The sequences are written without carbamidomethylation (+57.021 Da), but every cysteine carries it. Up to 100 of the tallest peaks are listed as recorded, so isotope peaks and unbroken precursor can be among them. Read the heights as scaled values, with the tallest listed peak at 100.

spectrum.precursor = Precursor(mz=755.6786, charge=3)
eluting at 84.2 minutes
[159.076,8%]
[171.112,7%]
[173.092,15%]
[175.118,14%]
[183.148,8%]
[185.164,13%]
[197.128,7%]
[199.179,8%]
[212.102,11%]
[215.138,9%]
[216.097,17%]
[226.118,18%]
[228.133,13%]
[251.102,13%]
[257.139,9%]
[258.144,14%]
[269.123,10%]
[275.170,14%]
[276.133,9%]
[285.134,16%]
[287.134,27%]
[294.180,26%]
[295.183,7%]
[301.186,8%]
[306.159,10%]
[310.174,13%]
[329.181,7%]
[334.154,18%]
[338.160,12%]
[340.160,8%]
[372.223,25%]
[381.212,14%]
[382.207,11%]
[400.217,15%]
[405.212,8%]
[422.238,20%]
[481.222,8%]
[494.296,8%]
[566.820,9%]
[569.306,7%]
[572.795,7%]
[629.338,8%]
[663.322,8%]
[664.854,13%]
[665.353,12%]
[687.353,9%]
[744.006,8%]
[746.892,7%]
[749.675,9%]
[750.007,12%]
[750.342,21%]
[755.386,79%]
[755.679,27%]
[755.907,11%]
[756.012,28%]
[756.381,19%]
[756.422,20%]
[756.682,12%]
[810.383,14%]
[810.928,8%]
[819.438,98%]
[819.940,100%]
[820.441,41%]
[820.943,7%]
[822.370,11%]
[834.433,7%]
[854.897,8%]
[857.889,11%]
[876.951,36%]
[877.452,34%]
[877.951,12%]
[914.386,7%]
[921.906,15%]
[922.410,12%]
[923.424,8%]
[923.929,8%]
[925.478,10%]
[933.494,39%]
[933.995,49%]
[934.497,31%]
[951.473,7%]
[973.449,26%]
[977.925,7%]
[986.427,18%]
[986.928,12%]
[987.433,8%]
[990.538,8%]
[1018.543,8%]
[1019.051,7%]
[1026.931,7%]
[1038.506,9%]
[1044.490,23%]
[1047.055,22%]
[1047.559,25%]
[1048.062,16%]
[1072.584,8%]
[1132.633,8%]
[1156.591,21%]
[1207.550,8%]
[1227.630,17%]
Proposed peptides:
- ASFNHFDRDHSGTLGAEEFK - 0.90
Formula: C99H141N29O33; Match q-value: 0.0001; Protein's organism: Sparus aurata; Observed mass: 2264.014 Da; Residues the ladder does not order: A1-S2, F3-H5, F6-H10, G12-E17, F19-K20
Labelled peaks: y2 (294.180), y9 (951.473), y10 (1038.506), y15++ (854.897), b2 (159.076), b17++ (921.906), b18++ (986.427), y3-H2O (405.212), parent-H2O+++ (749.675), parent+++ (755.679), y2 iso1 (295.183), parent-H2O+++ iso1 (750.007), parent-H2O+++ iso2 (750.342), parent+++ iso1 (756.012), b17++ iso1 (922.410), b18++ iso1 (986.928), b18++ iso2 (987.433)
Probable co-eluting peptide: ATGGIIDPINSHRVPNEIAYK/3 at m/z 755.74, with b2 (173.092), b4 (287.134), y2 (310.174), y3 (381.212), b5 (400.217), y4 (494.296), y7 (834.433), y8 (933.494)

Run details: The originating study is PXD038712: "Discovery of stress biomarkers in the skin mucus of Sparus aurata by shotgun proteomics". The origin of the sample is Sparus aurata. The sample: material: skin mucus; treatment: hypoxia. Proteolysis was carried out with trypsin. The spectra were recorded on Q Exactive.